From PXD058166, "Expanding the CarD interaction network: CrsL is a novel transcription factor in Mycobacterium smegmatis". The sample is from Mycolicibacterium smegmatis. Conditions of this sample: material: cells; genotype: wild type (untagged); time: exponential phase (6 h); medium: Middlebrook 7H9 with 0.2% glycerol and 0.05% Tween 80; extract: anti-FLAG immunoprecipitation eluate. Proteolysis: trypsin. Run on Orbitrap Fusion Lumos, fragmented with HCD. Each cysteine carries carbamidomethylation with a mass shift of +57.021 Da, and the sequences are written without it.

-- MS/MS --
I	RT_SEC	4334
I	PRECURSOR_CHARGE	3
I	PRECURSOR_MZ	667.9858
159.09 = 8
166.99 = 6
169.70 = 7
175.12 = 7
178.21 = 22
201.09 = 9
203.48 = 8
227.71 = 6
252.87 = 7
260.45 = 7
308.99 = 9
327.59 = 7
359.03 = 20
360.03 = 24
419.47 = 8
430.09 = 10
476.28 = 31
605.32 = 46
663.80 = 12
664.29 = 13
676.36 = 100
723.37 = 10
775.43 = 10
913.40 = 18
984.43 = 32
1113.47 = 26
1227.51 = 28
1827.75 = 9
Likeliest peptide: CN[-17.0265]IWREAAENVAESLTR (likely)
Precursor neutral mass: 2000.936 Da
Fragment annotation: 159.09 [imm. W], 175.12 [y(1)], 201.09 [internal-EA], 476.28 [y(4)], 605.32 [y(5)], 663.80 [b(11)(2+)], 664.29 [b(11)(2+)+i], 676.36 [y(6)], 723.37 [y(13)(2+)], 775.43 [y(7)], 913.40 [b(7)], 984.43 [b(8)], 1113.47 [b(9)], 1227.51 [b(10)]